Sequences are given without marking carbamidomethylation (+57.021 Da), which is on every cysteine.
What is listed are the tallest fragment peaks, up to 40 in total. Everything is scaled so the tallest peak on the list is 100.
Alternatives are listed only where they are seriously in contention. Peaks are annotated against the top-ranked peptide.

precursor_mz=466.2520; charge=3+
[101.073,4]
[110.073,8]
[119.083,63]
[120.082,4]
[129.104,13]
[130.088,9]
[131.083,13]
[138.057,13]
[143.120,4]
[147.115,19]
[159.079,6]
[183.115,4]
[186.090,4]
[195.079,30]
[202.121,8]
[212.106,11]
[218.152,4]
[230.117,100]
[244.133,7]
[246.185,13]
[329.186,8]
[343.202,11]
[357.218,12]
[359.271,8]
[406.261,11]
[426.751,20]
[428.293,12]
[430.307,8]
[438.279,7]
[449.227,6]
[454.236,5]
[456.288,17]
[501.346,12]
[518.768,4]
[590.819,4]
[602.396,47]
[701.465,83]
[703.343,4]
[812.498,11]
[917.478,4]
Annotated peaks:
703.34,y6
917.48,y8 +TL
159.08,b2 +SA
230.12,b3 +A
343.20,b4 +I
518.77,y9-18(2+)
212.11,b3-18
131.08,a2
202.12,a3
110.07,imm. H
Top hit: SAAIHTLDDNLAR
Probability correct: 25%

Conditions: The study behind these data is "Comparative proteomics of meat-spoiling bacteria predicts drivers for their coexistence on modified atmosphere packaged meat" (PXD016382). The sample: material: bacterial cells; medium: meat simulation medium; time: exponential growth phase. The proteins were cleaved with trypsin. Precursors were fragmented using HCD; instrument: Q Exactive HF-X.